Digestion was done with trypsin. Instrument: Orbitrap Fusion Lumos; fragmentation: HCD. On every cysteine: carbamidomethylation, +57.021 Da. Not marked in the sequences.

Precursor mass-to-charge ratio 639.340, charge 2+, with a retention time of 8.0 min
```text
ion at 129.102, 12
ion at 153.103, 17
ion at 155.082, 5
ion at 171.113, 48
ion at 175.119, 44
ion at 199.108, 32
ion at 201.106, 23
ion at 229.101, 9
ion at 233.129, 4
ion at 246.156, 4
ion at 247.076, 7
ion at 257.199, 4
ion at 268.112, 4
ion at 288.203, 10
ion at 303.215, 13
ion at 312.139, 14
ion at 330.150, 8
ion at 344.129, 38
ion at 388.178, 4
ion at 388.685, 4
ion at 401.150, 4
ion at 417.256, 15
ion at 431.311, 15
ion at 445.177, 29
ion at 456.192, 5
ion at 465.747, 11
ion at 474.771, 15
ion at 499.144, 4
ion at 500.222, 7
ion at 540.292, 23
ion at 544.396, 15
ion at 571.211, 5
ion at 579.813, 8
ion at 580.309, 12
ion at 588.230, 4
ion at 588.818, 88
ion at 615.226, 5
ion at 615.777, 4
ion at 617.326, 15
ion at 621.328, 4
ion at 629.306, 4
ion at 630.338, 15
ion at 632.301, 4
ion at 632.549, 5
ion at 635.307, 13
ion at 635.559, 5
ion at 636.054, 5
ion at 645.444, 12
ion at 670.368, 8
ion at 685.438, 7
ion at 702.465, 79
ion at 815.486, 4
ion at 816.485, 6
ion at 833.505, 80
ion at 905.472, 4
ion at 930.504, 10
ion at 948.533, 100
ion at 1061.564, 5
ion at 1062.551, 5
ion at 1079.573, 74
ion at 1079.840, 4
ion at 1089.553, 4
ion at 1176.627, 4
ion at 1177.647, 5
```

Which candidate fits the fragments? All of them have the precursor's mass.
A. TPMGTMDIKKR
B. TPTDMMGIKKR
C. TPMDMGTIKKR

Result: C, TPMDMGTIKKR. b and y ion matches: 12 for A, 9 for B and 17 for C.

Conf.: 99%
Peak labels: y8+ 948.533; y10++ 588.818; y7+ 833.505; y6+ 702.465; y9+ 1079.573; a2+ 171.113; y1+ 175.119; internal PMD 344.129; b2+ 199.108; b4+ 445.177; internal PM-CO 201.106; y9++ 540.292; y3+ 431.311; y7++ 417.256; y8++ 474.771; y4+ 544.396; parent-H2O++ 630.338; b3-H2O+ 312.139; y2+ 303.215; y10-NH3++ 580.309; y5+ 645.444; internal PM 229.101; y10-H2O++ 579.813; b3+ 330.150; internal MD 247.076; y6-NH3+ 685.438; y7-NH3+ 816.485; y9-NH3+ 1062.551; b6-H2O+ 615.226; y9-H2O+ 1061.564; y10+ 1176.627; internal KK 257.199